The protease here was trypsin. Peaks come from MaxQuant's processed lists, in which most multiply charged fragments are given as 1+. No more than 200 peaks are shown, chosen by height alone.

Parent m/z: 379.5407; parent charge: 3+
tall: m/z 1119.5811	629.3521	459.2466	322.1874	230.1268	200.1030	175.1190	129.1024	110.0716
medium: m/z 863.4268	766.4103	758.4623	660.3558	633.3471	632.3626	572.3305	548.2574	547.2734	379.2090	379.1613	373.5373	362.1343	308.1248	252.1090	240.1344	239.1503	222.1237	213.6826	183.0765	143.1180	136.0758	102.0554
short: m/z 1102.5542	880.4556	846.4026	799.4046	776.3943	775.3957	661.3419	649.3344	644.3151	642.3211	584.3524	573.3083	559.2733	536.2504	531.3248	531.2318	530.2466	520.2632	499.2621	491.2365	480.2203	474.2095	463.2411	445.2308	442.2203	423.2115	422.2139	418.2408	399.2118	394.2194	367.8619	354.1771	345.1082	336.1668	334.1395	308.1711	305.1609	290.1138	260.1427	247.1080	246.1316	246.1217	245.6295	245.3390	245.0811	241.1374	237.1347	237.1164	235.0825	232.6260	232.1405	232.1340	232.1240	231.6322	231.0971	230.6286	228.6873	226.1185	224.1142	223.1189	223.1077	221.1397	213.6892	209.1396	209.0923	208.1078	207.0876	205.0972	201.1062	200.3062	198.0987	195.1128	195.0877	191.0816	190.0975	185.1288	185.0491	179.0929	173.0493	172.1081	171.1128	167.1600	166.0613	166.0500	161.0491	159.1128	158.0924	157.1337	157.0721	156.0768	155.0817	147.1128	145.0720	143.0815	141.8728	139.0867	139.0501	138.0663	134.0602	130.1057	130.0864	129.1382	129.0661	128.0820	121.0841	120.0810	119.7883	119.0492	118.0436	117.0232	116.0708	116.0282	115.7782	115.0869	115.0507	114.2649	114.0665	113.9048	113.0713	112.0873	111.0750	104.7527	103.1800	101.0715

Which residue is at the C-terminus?
R, that is, arginine.

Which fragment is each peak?
y1 +R: 175.1190
y2 +F: 322.1874
y3 +H: 459.2466
y3^2: 230.1268
y4 +I: 572.3305
y5 +G: 629.3521
y6 +H: 766.4103
y7 +N: 880.4556
y1-NH3: 158.0924
y2-NH3: 305.1609
y3-NH3: 442.2203
y7-NH3: 863.4268
b2-H2O: 239.1503
b2-NH3: 240.1344
b2-H2O^2: 120.0810
b3-NH3: 354.1771
b4-NH3: 491.2365
b4-H2O^2: 245.6295
b4-NH3^2: 246.1217
b5-H2O: 547.2734
b5-NH3: 548.2574
b6-H2O: 660.3558
b6-NH3: 661.3419
b7-H2O^2: 399.2118
a1: 101.0715
parent-H2O^3: 373.5373
int GI-CO: 143.1180
int GI: 171.1128
int HG: 195.0877
int NH-CO: 224.1142
int NH: 252.1090
int HGI: 308.1711
int NHGI: 422.2139
int HGIH: 445.2308
immonium H: 110.0716
immonium R-NH3: 112.0873
immonium H+i: 111.0750
y3^2+i: 230.6286
b2-NH3+i: 241.1374
b4-H2O^2+i: 246.1316

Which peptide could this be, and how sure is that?
QKNHGIHFR (0.99)

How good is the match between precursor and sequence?
The theoretical m/z is 379.5406, which gives an error of +0.3 ppm.

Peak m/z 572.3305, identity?
The ion y4 gives the peak at m/z 572.3305; it corresponds to the last 4 residues (IHFR), charge 1+.

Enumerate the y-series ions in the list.
y1, y2, y3, y4, y5, y6 and y7.